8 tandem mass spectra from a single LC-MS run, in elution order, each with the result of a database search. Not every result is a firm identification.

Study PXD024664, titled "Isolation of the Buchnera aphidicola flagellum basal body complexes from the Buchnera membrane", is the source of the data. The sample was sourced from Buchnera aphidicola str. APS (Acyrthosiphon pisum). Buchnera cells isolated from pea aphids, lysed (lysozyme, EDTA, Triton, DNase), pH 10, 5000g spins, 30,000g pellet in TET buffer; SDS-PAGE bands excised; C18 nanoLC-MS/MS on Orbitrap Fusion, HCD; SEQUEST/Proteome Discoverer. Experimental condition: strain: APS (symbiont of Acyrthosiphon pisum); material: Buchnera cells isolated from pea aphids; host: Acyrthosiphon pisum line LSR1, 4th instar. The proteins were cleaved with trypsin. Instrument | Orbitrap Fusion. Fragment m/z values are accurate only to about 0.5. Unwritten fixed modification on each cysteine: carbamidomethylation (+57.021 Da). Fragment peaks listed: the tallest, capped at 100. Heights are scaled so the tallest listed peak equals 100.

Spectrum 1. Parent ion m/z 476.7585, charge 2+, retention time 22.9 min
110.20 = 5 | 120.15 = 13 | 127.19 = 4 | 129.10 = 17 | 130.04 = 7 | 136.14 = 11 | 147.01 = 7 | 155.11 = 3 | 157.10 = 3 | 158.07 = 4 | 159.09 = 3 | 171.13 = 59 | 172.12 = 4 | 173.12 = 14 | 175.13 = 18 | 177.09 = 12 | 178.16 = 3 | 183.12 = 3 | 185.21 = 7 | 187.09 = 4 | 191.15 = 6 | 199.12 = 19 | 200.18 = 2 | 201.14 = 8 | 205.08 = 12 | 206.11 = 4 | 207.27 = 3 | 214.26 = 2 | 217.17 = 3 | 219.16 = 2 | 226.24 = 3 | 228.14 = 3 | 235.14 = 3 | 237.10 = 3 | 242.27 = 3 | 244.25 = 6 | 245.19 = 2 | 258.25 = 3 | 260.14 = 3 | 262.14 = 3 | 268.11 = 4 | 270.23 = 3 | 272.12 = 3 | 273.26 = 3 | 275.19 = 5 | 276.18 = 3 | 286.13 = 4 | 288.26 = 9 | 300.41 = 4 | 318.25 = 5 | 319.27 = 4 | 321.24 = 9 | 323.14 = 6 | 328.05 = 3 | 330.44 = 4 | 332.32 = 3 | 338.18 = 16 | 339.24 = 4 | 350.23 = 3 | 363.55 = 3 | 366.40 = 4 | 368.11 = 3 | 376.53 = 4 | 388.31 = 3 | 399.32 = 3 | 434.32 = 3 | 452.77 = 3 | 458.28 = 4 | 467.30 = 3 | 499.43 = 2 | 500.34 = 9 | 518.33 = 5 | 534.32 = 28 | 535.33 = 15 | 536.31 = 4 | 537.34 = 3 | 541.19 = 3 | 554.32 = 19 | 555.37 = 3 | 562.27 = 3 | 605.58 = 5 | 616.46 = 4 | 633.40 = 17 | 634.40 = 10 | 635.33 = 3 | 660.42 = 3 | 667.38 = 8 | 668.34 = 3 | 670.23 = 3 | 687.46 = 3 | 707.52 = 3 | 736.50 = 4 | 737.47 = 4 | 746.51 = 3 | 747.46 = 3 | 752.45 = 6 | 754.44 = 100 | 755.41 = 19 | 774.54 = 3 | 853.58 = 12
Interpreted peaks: y3 = 321.24 | y7 = 754.44 | y8 = 853.58 | b2 = 199.12 | y1-18 = 129.10 | a2 = 171.13 | immonium F = 120.15 | y7 M+1 = 755.41
Best hit: VVTFQGSSK (confidence 30%)

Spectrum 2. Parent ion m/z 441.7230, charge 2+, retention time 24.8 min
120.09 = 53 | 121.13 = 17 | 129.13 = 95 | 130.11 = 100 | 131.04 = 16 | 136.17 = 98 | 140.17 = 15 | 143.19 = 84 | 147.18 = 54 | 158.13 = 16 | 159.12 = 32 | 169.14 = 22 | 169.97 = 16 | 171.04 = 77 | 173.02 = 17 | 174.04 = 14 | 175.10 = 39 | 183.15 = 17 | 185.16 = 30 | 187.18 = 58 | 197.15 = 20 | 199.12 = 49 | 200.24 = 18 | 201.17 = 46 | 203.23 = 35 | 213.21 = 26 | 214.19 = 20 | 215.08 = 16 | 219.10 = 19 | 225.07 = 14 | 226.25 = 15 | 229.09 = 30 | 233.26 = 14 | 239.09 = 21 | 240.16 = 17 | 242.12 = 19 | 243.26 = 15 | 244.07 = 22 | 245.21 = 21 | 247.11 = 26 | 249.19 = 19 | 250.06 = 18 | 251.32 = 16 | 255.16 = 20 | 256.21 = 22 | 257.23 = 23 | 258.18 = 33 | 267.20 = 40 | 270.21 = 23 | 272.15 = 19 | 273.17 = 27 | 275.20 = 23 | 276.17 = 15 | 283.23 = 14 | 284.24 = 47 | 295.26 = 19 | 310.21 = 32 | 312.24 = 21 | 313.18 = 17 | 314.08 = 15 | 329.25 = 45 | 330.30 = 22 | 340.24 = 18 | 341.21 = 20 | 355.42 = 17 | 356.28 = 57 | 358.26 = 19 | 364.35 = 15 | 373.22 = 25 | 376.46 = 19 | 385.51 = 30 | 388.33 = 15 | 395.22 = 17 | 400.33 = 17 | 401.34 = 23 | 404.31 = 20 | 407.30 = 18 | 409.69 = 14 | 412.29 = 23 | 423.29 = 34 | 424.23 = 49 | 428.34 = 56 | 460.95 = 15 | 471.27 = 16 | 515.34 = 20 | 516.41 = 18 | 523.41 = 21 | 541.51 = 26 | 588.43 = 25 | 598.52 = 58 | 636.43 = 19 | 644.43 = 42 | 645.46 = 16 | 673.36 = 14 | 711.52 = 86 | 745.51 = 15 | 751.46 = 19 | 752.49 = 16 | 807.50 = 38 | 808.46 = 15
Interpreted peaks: y1 = 147.18 | y2 = 310.21 | y3 = 424.23 | y4 = 523.41 | y5 = 636.43 | y6 = 751.46 | b2 = 247.11 | y1-18 = 129.13 | b2-18 = 229.09 | a2 = 219.10 | immonium Y = 136.17
Best hit: MDLVNYK (confidence 90%)

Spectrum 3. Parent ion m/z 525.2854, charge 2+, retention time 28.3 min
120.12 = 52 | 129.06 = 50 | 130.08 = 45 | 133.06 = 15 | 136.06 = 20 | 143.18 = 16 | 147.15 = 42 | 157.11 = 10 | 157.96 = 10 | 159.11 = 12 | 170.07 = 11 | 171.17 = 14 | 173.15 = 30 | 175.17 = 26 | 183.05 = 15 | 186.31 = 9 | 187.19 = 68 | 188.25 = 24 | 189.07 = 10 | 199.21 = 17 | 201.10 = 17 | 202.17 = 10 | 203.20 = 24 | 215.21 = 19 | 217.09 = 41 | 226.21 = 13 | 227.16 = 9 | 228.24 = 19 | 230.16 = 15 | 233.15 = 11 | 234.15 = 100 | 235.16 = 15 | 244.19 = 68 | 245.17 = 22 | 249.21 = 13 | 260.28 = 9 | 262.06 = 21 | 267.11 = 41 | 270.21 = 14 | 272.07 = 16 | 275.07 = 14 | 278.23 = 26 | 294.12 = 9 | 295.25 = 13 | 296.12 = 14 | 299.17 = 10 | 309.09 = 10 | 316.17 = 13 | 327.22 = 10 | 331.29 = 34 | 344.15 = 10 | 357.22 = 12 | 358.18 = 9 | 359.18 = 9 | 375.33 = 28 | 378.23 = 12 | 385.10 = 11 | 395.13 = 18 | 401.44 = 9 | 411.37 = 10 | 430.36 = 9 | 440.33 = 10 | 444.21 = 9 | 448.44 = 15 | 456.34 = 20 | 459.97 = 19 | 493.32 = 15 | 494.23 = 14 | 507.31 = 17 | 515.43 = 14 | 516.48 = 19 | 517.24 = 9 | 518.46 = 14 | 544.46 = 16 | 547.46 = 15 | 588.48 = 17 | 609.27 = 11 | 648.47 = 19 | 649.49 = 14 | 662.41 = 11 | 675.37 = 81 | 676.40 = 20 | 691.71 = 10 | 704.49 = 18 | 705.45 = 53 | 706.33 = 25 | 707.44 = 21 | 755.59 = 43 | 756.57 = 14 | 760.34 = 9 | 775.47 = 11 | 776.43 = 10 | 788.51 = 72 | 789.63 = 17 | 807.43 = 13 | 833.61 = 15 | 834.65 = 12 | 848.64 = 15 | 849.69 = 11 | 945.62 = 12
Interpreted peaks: y1 = 147.15 | y2 = 244.19 | y3 = 331.29 | y7 = 675.37 | y8 = 788.51 | b2 = 262.06 | b3 = 375.33 | y1-18 = 129.06 | y2-18 = 226.21 | b3-18 = 357.22 | a2 = 234.15 | b4-18 or y4 = 444.21 | precursor-18^2 = 516.48 | immonium F = 120.12 | y7 M+1 = 676.40 | y8 M+1 = 789.63
Best hit: NFLSGSISPK (confidence 95%)

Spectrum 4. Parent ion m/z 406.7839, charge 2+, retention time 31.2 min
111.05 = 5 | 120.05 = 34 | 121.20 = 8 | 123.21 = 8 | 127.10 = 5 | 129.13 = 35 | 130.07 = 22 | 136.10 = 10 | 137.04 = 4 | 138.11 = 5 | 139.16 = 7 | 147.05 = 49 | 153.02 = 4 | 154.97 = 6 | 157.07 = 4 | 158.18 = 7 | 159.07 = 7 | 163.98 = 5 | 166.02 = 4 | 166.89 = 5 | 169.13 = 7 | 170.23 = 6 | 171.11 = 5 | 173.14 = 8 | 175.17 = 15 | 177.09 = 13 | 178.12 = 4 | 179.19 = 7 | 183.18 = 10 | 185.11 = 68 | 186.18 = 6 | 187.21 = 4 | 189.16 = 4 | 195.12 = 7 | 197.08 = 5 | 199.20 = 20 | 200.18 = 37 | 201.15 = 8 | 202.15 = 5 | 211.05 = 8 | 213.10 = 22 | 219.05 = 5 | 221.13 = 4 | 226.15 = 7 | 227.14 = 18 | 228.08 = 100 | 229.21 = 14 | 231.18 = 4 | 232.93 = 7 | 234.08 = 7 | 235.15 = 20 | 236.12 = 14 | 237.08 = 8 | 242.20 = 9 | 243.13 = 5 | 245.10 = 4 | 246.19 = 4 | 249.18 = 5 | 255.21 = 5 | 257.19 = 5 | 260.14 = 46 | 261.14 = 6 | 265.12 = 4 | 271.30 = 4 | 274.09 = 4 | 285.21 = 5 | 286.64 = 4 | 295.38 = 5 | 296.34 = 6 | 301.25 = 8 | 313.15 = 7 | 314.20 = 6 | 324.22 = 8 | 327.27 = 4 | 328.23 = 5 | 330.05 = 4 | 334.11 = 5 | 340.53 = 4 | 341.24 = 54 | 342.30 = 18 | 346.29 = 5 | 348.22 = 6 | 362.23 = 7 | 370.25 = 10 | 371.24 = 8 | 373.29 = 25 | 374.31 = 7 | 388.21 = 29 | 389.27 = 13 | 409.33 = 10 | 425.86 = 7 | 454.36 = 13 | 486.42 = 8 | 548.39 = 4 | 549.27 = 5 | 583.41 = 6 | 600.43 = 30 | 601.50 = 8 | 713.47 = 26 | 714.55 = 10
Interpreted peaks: y1 = 147.05 | y2 = 260.14 | y3 = 373.29 | y4 = 486.42 | y5 = 600.43 | y6 = 713.47 | b2 = 213.10 | b3 = 327.27 | y1-18 = 129.13 | y2-18 = 242.20 | b2-18 = 195.12 | a2 = 185.11 | y3 M+1 = 374.31 | y5 M+1 = 601.50 | y6 M+1 = 714.55
Best hit: VLNIILK (confidence 60%) / VLNLILK (confidence 35%)

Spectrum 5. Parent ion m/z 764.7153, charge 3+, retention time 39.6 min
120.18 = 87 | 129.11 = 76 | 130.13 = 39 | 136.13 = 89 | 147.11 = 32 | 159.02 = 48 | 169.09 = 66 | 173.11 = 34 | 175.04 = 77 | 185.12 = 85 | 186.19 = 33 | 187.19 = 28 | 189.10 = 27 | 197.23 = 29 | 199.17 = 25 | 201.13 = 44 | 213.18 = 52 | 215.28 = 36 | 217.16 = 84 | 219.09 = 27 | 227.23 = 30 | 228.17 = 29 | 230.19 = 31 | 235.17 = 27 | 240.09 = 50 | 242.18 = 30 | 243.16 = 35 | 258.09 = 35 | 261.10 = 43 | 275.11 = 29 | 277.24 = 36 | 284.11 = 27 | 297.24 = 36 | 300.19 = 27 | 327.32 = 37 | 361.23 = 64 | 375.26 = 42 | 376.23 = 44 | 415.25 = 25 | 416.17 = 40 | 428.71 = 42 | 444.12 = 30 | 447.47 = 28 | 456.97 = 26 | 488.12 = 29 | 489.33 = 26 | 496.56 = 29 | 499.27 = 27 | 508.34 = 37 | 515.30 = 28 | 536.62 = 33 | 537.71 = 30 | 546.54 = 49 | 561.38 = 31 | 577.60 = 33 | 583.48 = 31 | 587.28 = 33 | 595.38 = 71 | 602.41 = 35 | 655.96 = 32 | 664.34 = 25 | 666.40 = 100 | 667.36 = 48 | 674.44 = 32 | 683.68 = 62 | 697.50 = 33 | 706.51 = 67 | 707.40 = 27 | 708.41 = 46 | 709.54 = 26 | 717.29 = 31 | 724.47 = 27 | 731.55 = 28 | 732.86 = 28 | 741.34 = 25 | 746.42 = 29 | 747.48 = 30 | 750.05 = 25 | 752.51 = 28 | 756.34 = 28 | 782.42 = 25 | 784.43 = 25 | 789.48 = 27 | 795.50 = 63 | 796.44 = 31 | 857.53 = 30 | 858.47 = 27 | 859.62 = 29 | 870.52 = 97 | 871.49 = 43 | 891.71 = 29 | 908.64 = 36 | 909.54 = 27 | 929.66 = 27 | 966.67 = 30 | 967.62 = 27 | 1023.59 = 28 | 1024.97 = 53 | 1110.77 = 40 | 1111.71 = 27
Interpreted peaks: y1 = 147.11 | y2 = 275.11 | y5 = 602.41 | y7 = 859.62 | y12^2 = 674.44 | y13^2 = 731.55 | y18^2 = 1024.97 | y18^3 = 683.68 | b13^2 = 717.29 | y1-18 = 129.11 | a2 = 217.16 | immonium Y = 136.13 | immonium W = 159.02
Best hit: IMPYNIVNSDNGDAWIDVKK (confidence 95%)

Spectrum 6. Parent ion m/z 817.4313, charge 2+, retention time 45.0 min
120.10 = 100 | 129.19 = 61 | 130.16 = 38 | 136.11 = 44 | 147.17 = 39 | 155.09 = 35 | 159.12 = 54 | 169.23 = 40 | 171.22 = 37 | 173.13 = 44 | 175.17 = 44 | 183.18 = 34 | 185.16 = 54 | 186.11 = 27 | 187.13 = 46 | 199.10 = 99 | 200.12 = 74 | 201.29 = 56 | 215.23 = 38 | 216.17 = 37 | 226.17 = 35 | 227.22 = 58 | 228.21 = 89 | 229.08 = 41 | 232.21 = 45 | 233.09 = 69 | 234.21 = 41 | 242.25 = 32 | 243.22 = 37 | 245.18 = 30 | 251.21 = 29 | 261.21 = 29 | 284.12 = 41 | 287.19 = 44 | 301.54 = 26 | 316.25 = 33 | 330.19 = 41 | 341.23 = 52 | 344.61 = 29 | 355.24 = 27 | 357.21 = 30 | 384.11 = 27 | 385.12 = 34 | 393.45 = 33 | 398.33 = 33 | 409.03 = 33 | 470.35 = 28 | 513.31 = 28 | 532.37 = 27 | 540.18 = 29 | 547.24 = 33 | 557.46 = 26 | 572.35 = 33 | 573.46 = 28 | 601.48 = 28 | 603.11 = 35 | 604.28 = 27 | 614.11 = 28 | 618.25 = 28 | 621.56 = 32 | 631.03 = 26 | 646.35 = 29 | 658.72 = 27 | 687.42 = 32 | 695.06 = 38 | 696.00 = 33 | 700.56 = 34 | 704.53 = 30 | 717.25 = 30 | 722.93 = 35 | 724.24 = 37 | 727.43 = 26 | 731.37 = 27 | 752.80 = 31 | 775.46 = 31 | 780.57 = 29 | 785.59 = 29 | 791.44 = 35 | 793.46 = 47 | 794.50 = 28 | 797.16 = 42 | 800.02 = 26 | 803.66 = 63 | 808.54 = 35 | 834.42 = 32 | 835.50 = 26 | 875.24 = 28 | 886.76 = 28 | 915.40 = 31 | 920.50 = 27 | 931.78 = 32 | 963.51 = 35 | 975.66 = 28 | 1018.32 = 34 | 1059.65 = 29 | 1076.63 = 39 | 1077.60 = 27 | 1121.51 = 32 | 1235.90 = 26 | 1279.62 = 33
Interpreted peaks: no ion series assigned
Best hit: unidentified

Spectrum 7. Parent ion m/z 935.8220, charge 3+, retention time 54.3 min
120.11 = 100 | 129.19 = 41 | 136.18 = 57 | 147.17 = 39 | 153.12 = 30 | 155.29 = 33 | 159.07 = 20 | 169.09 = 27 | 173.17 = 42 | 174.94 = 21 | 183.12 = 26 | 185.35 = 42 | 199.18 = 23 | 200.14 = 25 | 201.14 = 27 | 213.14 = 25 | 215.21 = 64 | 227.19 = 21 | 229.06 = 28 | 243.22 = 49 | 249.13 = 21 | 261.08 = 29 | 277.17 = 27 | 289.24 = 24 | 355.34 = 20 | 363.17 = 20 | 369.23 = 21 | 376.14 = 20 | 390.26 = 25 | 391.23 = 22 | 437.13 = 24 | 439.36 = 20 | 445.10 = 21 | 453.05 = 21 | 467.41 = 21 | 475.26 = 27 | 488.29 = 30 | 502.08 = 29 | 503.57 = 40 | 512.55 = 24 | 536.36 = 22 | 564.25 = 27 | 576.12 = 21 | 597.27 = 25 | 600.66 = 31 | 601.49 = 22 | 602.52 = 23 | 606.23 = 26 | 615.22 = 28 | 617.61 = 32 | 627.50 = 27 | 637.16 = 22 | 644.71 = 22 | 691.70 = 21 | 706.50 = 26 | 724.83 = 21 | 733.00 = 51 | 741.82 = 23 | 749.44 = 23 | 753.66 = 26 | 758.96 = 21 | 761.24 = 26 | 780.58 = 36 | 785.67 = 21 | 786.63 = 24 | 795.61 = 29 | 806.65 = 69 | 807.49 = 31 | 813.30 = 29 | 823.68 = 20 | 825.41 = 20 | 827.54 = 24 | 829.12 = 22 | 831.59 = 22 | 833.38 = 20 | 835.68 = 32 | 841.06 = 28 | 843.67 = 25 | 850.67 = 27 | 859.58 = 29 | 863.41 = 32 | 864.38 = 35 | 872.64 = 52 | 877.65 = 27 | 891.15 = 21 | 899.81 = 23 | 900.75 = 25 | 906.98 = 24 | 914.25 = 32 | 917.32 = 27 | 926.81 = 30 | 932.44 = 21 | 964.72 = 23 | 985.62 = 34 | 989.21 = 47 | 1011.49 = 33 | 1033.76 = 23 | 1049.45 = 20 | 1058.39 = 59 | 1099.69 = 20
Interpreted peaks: no ion series assigned
Best hit: no reliable match

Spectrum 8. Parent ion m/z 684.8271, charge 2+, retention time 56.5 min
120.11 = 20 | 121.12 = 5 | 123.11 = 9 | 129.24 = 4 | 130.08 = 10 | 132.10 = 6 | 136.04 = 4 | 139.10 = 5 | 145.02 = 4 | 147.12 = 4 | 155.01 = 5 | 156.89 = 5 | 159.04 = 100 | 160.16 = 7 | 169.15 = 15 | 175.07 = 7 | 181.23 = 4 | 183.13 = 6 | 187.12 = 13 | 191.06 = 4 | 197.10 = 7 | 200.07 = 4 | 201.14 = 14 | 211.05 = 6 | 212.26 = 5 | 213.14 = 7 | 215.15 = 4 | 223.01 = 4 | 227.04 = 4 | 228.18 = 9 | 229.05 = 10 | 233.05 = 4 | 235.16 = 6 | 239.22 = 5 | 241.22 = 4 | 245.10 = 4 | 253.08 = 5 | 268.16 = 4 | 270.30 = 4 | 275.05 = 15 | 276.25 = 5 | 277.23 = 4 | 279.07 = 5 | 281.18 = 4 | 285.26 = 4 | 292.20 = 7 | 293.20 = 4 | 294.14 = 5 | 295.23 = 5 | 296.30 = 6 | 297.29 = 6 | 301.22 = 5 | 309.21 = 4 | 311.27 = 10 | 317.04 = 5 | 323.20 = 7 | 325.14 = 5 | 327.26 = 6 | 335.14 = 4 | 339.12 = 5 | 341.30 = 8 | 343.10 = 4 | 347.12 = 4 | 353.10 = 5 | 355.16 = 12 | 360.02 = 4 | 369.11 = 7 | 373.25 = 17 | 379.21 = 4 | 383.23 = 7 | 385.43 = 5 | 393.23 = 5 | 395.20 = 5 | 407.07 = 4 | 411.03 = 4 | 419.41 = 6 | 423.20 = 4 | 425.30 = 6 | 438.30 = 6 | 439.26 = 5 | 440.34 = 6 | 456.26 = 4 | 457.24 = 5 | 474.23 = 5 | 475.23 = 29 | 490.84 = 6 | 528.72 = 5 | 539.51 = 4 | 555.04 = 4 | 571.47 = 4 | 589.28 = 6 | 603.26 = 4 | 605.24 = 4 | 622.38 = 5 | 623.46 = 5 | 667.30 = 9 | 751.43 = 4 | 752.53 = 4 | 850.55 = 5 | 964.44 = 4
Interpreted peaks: no ion series assigned
Best hit: no reliable match